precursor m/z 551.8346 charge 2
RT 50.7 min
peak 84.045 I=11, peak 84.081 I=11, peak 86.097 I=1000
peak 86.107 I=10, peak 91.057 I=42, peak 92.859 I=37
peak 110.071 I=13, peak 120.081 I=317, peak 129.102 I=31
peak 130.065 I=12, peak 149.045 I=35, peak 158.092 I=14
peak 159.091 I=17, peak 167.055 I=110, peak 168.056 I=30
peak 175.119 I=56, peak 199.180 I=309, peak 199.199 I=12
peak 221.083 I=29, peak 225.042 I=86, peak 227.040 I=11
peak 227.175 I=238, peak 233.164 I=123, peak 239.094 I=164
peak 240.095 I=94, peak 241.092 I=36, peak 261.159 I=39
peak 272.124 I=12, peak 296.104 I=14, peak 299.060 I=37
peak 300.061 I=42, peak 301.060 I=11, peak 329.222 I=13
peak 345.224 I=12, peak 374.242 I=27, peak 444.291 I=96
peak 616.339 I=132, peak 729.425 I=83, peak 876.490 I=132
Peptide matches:
* LLFIGDVLGR, 0.50
* ILFIGDVLGR, 0.50
These differ only by I and L, which have the same mass.
Neutral mass: 1101.655 Da
Interpreted peaks, assuming the first: 86.097 = Imm-L/I, 120.081 = Imm-F, 199.180 = a2, 227.175 = b2, 876.490 = y8, 616.339 = y6, 233.164 = int. LF-CO, 444.291 = y4, 729.425 = y7, 175.119 = y1, 261.159 = int. LF, 374.242 = b3, 158.092 = y1-NH3, 272.124 = int. GDV, 345.224 = y3

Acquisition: Digest: trypsin. Acquired on Q Exactive Plus with HCD.